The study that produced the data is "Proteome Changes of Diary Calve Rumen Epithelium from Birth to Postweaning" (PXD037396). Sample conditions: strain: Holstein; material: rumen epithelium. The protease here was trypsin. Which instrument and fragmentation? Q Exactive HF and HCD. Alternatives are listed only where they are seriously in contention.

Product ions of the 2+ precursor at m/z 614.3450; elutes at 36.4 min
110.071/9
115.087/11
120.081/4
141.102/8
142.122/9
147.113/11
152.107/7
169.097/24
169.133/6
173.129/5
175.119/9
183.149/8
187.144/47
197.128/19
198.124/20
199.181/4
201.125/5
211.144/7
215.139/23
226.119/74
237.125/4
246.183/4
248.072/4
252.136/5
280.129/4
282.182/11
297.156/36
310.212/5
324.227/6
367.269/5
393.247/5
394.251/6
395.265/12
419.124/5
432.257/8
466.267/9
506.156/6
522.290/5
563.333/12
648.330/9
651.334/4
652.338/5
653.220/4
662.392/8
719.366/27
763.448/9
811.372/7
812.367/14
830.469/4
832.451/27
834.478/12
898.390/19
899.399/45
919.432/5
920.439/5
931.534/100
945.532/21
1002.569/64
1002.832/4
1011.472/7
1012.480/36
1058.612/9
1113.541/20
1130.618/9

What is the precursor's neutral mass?
Result 1226.675 Da; calc: (m/z − 1.00728) × 2.

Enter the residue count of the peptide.
Length: 12 residues.

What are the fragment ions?
175.119 → y1
563.333 → y5
662.392 → y6
763.448 → y7
834.478 → y8
931.534 → y9
466.267 → y9++
1002.569 → y10
1130.618 → y11
226.119 → b2
297.156 → b3
280.129 → b3-NH3
648.330 → b7-NH3
198.124 → a2
141.102 → AP-CO internal
169.097 → AP internal
173.129 → TV-CO internal
201.125 → TV internal
120.081 → imm(F)

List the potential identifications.
PQAPATVGLAFR
Certainty: almost certain

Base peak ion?
m/z 931.534 = y9; the last 9 residues (PATVGLAFR), charge 1+.

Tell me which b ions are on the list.
b2 and b3.